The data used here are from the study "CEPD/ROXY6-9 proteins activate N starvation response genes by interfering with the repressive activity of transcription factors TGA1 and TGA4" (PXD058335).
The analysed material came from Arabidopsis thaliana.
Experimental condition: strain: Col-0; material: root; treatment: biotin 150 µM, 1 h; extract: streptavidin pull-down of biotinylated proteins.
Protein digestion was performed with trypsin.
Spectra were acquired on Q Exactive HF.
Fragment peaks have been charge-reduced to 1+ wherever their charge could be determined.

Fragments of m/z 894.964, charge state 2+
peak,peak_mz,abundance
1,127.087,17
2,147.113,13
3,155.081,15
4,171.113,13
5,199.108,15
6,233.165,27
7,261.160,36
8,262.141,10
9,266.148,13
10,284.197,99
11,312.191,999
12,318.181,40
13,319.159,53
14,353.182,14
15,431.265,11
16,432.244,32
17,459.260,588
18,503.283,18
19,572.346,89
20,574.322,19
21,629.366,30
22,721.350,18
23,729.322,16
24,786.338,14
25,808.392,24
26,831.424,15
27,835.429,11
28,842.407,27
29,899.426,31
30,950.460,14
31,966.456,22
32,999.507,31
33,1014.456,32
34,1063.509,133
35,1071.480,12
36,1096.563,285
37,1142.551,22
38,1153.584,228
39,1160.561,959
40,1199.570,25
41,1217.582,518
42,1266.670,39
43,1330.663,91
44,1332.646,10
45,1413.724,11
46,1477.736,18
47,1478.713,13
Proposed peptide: [Formyl]-GIIFLGPPASSM[Oxidation]AALGDK - fairly confident
Chemical formula: C80H129N19O25S; Calculated mass: 1787.9128 Da; Cleavages seen: 15 of 17; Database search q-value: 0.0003; Measured neutral mass: 1787.913 Da; Order not shown by the fragments: G1-I2, A9-S10
Assignments:
mz,ion
147.113,y1 +K
262.141,y2 +D
319.159,y3 +G
432.244,y4 +L
503.283,y5 +A
574.322,y6 +A
721.350,y7 +M[Oxidation]
808.392,y8 +S
966.456,y10 +AS
1063.509,y11 +P
1160.561,y12 +P
1217.582,y13 +G
1330.663,y14 +L
1477.736,y15 +F
199.108,b2 +[Formyl]-GI
312.191,b3 +I
459.260,b4 +F
572.346,b5 +L
629.366,b6 +G
831.424,y9-CH4SO
999.507,y11-CH4SO
1096.563,y12-CH4SO
1142.551,y12-H2O
1153.584,y13-CH4SO
1199.570,y13-H2O
1266.670,y14-CH4SO
171.113,a2
284.197,a3
431.265,a4
127.087,int. GP-CO
155.081,int. GP
233.165,int. IF-CO
261.160,int. IF
266.148,int. PPA
318.181,int. FLG
353.182,int. PPAS